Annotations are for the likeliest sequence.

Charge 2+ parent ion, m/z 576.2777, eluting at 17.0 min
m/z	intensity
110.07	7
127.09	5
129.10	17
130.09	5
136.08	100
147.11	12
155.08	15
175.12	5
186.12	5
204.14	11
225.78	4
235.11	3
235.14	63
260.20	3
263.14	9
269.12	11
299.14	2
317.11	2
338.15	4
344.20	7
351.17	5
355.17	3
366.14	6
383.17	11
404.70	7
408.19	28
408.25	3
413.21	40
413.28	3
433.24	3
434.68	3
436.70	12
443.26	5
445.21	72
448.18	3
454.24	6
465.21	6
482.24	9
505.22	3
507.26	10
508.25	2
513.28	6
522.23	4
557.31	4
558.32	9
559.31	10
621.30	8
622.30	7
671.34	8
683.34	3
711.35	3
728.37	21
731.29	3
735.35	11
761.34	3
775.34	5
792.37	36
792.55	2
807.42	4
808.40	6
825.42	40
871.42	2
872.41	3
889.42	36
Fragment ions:
Y immonium 136.08
y9^2 445.21
a2 235.14
y9-CH4SO^2 413.21
y9-CH4SO 825.42
y8 792.37
y9 889.42
y4 408.19
y8-CH4SO 728.37
y1-H2O 129.10
internal PG 155.08
y9-NH3^2 436.70
y1 147.11
y2 204.14
y7 735.35
internal PGN 269.12
internal PGNN 383.17
y5 507.26
internal PGNNV 482.24
b2 263.14
y7-CH4SO 671.34
y6 621.30
internal PG-CO 127.09
y8-NH3 775.34
y1-NH3 130.09
y2-H2O 186.12
y5-CH4SO 443.26
y3 351.17
y6-CH4SO 557.31
Matches: {"VYPGNNVGM[Oxidation]GK": "99%"}
Intensity explained: 80%; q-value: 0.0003; Neutral mass: 1150.541 Da; Stretches of unproven order: V1-Y2

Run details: organism=Triticum aestivum. The sample: material: protoplasts; genotype: transient expression of TaSGT1-GFP; treatment: bait TaSGT1-GFP; time: 16 h after transfection; extract: immunoprecipitation eluate. For digestion, trypsin was used. Tandem mass spectra were obtained by HCD.